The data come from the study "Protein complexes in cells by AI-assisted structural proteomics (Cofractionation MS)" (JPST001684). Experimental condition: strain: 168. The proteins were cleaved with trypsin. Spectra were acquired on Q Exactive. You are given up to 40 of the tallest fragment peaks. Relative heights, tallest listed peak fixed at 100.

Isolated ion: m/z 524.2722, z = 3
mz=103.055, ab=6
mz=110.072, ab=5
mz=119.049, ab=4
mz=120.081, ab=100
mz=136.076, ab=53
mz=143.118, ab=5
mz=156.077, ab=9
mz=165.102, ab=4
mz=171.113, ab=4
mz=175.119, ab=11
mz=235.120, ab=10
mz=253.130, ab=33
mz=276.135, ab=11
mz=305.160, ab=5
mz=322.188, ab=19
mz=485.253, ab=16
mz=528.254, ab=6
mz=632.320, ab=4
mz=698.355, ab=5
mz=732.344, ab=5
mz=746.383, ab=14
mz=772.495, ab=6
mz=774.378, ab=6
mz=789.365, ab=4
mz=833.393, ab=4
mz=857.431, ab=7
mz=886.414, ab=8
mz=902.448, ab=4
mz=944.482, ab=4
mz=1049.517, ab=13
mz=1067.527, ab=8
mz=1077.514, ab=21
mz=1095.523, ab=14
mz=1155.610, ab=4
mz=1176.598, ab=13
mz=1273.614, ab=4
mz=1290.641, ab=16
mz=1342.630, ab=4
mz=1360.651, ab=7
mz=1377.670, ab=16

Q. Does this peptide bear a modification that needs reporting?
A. The answer is no.

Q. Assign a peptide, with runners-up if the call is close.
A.
#1 YPDREIVAVFQPH, probability 99%

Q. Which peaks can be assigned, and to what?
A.
110.072	imm H
120.081	imm F
136.076	imm Y
143.118	internal VA-28
156.077	y1
171.113	internal VA
235.120	y2-18
253.130	y2
276.135	internal FQ
528.254	y4
698.355	y6
746.383	a6
774.378	b6
944.482	b8

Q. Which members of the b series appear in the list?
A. b6 and b8.

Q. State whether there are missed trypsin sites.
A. Yes, 1: after R4.

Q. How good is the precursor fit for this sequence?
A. Theoretical m/z 524.2719; mass error +0.5 ppm.